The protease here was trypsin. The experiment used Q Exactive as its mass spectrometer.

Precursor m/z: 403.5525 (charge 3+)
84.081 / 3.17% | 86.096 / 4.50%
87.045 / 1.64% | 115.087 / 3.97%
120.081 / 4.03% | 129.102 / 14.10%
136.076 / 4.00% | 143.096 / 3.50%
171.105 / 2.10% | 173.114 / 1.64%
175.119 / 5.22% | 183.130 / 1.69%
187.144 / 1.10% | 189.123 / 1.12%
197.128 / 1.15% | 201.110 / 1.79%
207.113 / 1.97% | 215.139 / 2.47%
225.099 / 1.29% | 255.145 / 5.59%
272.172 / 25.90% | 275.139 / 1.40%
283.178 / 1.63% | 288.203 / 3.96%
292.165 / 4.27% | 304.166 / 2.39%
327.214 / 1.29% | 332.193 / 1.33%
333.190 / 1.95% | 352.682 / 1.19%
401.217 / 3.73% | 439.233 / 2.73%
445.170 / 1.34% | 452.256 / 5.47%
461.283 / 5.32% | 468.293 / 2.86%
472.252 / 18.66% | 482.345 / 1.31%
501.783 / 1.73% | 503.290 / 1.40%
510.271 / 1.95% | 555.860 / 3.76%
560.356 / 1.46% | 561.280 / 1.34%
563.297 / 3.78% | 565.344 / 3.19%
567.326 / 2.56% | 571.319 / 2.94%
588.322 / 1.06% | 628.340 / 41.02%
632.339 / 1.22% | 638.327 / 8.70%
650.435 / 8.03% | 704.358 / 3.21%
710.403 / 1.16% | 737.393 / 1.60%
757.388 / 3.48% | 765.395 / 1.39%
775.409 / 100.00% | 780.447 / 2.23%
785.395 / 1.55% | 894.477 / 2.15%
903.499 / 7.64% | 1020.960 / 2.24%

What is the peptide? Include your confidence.
AAYKFGVAEPR
Reliability: high

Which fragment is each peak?
imm. K-NH3 84.08, a2 115.09, imm. F 120.08, imm. Y 136.08, y1 175.12, y3^2+ 201.11, y2-NH3 255.15, y2 272.17, int. YK 292.17, int. FGV 304.17, int. KFG 333.19, y3 401.22, int. YKF 439.23, y8^2+ 452.26, y4 472.25, int. AYKF 510.27, b5-H2O 563.30, y5 571.32, y6 628.34, b6 638.33, b7 737.39, y7-H2O 757.39, y7 775.41, y8 903.50

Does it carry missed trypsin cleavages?
Cleavage did not occur after K4; the total is 1.

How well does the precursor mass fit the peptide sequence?
The theoretical value, m/z 403.5523, yields a relative error of +0.6 ppm.

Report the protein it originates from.
Cytochrome c oxidase subunit 6C (Cox6c, Q9CPQ1), residues 36 to 46.

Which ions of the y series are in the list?
y1, y2, y3, y4, y5, y6, y7 and y8.